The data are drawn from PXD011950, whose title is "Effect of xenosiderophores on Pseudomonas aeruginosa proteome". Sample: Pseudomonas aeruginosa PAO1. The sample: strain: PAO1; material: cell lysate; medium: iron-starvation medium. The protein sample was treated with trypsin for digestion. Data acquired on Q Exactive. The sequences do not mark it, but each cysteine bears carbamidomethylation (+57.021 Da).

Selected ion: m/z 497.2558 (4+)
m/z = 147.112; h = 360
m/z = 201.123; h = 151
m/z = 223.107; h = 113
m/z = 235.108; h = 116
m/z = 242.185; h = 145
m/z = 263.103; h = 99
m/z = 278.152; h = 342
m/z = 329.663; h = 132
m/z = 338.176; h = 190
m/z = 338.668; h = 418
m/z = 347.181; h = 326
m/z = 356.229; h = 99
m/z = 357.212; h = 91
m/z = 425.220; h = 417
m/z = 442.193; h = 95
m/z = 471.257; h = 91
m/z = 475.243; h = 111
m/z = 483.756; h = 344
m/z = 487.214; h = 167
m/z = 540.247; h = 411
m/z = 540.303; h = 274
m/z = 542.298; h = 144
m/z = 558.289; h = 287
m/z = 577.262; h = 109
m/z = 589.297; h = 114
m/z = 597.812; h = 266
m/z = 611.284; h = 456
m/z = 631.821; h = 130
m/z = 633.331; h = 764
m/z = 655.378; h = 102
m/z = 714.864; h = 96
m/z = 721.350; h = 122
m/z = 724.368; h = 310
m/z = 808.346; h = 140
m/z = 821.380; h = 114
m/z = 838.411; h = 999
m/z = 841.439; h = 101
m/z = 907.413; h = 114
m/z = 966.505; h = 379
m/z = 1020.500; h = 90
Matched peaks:
| m/z | ion |
|---|---|
| 147.112 | y(1) |
| 235.108 | YA internal |
| 242.185 | IK internal |
| 263.103 | DF internal |
| 278.152 | y(2) |
| 356.229 | IKN internal |
| 357.212 | b(3) |
| 425.220 | y(3) |
| 471.257 | b(4) |
| 475.243 | y(8)-NH3²⁺ |
| 483.756 | y(8)²⁺ |
| 540.247 | y(4) |
| 540.303 | y(9)²⁺ |
| 558.289 | b(5) |
| 589.297 | y(10)-NH3²⁺ |
| 597.812 | y(10)²⁺ |
| 611.284 | y(5) |
| 631.821 | b(11)²⁺ |
| 633.331 | y(11)²⁺ |
| 714.864 | y(12)²⁺ |
| 721.350 | b(6) |
| 724.368 | y(6) |
| 821.380 | y(7)-NH3 |
| 838.411 | y(7) |
| 907.413 | b(8) |
| 966.505 | y(8) |
| 1020.500 | b(9) |
Putative peptide: VKENSYADIKNLADFMK
Confidence: confident
Monoisotopic mass: 1984.9928 Da; Species: Pseudomonas aeruginosa; Precursor neutral mass: 1984.994 Da; Order not fixed by the main ion series: V1-E3